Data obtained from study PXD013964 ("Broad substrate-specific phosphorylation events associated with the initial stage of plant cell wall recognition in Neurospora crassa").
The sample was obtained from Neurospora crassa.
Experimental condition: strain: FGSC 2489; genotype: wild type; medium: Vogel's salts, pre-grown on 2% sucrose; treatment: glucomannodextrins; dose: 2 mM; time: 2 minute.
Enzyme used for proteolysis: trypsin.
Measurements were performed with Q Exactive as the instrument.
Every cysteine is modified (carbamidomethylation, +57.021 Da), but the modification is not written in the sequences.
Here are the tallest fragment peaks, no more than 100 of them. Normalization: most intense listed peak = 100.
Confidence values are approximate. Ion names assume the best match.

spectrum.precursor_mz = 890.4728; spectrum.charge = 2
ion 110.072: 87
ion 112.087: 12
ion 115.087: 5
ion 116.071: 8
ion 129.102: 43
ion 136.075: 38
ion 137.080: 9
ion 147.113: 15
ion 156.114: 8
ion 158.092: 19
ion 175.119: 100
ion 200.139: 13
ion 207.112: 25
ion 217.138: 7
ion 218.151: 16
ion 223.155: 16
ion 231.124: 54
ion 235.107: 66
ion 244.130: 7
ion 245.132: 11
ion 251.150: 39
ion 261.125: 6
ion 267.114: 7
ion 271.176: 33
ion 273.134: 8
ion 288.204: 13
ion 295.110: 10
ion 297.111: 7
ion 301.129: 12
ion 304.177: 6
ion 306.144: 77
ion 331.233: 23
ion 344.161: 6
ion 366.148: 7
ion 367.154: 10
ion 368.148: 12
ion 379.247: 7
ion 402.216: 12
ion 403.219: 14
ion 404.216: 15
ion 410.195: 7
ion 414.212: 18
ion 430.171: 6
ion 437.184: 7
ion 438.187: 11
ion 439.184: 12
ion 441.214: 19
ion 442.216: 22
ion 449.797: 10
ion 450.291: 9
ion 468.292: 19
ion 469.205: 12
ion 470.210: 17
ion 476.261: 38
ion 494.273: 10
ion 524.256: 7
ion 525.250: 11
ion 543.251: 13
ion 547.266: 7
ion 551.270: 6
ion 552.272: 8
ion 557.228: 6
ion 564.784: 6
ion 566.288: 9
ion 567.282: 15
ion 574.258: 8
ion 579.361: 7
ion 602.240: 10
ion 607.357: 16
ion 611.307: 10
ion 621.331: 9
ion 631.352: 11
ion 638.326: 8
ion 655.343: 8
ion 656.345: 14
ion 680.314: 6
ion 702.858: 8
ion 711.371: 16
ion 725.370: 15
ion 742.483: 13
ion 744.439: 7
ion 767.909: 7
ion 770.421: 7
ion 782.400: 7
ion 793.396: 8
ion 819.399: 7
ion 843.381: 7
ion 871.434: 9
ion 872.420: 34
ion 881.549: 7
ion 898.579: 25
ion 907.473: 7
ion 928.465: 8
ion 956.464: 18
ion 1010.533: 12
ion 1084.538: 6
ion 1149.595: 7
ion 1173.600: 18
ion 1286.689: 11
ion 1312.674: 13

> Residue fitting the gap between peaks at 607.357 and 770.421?
The spacing comes out at 163.064. That corresponds to tyrosine (Y), residue mass 163.063.

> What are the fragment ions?
147.113 [y1] | 218.151 [y2] | 331.233 [y3] | 468.292 [y4] | 631.352 [y5] | 744.439 [y6] | 1010.533 [y8] | 1173.600 [y9] | 1286.689 [y10] | 494.273 [b4] | 607.357 [b5] | 770.421 [b6] | 907.473 [b7] | 1149.595 [b9] | 1312.674 [b10] | 725.370 [b11(2+)] | 129.102 [y1-18] | 200.139 [y2-18] | 767.909 [y12-17(2+)] | 476.261 [b4-18] | 579.361 [a5] | 379.247 [KHL internal] | 414.212 [HLY internal] | 430.171 [YHE internal] | 551.270 [HLYH internal] | 110.072 [Imm-H] | 136.075 [Imm-Y] | 137.080 [Imm-Y iso1]

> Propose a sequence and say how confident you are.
{"IDKHLYHELYHLAK": "90%"}

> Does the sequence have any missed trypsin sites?
The missed-cleavage count is 1, with no cut after K3.

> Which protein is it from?
Ribosomal protein L19 (NCU05804, Q7S5N9), residues 115 to 128.

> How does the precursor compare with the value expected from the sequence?
By calculation the m/z is 890.4807, which means an error of -8.8 ppm.

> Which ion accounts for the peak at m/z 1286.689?
The signal at m/z 1286.689 corresponds to y10, namely the last 10 residues (LYHELYHLAK), charge 1+.